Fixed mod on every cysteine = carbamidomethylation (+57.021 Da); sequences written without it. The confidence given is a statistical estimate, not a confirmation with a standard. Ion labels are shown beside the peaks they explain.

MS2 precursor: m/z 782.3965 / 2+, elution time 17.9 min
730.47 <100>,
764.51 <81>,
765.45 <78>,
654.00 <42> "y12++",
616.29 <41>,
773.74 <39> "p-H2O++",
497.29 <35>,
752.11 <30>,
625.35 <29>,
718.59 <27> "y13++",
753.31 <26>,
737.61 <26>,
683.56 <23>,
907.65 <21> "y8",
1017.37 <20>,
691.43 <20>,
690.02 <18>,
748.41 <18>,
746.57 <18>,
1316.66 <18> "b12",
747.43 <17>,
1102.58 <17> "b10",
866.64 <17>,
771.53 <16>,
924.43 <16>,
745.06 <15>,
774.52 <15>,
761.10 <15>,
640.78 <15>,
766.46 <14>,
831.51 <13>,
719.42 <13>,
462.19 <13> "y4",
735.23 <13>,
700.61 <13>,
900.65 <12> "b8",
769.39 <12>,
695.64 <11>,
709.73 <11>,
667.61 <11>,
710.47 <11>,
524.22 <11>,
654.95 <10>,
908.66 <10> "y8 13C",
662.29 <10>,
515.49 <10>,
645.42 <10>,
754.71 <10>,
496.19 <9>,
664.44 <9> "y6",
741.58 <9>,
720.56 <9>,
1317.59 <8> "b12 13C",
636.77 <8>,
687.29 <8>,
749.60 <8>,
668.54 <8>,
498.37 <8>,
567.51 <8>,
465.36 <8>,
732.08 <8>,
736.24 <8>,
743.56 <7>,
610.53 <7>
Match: KEAQAEKDSDTLTK (0.98)
Modifications: none
Calculated monoisotopic mass: 1562.7788 Da
Mass error: -0.2 ppm
Intensity explained: 18%
Cleavages seen: 6 of 13
Protein's organism: Staphylococcus aureus
Residues whose order the peaks leave open: A3-E6, K7-D8, S9-D10, T11-L12, T13-K14

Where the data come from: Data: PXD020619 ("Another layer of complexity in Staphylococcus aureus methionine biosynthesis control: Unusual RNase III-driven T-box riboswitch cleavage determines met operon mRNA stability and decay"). The biological material was derived from Staphylococcus aureus subsp. aureus str. Newman. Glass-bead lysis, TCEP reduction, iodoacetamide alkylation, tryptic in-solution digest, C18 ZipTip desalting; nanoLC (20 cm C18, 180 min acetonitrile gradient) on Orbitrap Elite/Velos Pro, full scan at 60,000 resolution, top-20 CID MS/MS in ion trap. Protein cleavage by trypsin. Frag. method: CID. Fragment masses are of low resolution, good to about 0.5 m/z.